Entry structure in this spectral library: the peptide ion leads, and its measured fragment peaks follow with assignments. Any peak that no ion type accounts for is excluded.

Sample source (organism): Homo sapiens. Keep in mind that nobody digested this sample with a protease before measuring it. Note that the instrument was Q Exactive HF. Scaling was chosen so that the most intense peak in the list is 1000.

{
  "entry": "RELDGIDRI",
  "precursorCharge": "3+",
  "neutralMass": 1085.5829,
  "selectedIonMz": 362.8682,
  "ms2": [[573.330,109,"y5"],[571.282,366,"b5"],[516.309,67,"y4"],[514.261,150,"b4"],[403.229,728,"y3"],[399.233,174,"b3"],[371.240,132,"a3"],[288.201,178,"y2"],[286.150,231,"b2"],[88.040,187,"immonium D"],[86.097,1000,"immonium L/I"]]
}
Confidence in the match: almost certain

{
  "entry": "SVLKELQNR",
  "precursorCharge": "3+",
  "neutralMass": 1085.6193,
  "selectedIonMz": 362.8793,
  "ms2": [[787.439,58,"y6"],[659.347,478,"y5"],[642.318,56,"y5-NH3"],[641.336,32,"y5-H2O"],[530.307,139,"y4"],[450.767,138,"y7^2"],[441.762,32,"y7-H2O^2"],[417.220,59,"y3"],[394.224,137,"y6^2"],[385.711,71,"y6-NH3^2"],[371.226,47,"int(LKE)"],[289.162,63,"y2"],[187.108,127,"b2"],[175.119,89,"y1"],[159.113,1000,"a2"],[158.092,40,"y1-NH3"],[112.087,40,"immonium R-NH3"],[87.056,67,"immonium N"],[86.097,828,"immonium L/I"],[84.081,469,"immonium K-NH3"],[84.045,58,"immonium E-H2O"]]
}
Confidence in the match: almost certain

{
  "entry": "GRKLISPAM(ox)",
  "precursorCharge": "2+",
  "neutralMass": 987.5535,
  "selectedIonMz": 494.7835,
  "ms2": [[823.511,303,"b8"],[795.519,187,"a8"],[655.428,421,"b6"],[637.412,323,"b6-H2O"],[568.392,231,"b5"],[540.394,115,"a5"],[462.784,475,"prec-CH4SO^2"],[421.174,219,"y4"],[334.143,516,"y3"],[270.145,114,"y3-CH4SO"],[237.090,150,"y2"],[166.053,1000,"y1"],[86.097,815,"immonium L/I"],[84.081,401,"immonium K-NH3"],[70.066,572,"immonium P"]]
}
Confidence in the match: almost certain

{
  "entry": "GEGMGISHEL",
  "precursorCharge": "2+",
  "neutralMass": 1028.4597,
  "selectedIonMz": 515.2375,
  "ms2": [[655.341,615,"y6"],[485.234,352,"y4"],[467.221,123,"y4-H2O"],[440.685,86,"b9-H2O^2"],[398.201,345,"y3"],[395.202,83,"int(GISH)"],[354.139,149,"int(SHE)"],[244.093,723,"b3"],[243.131,87,"y2-H2O"],[225.097,274,"int(SH)"],[187.071,768,"b2"],[159.076,984,"a2"],[132.102,169,"y1"],[110.071,342,"immonium H"],[104.053,102,"immonium M"],[102.055,237,"immonium E"],[86.097,1000,"immonium L/I"],[84.045,321,"immonium E-H2O"]]
}
Confidence in the match: almost certain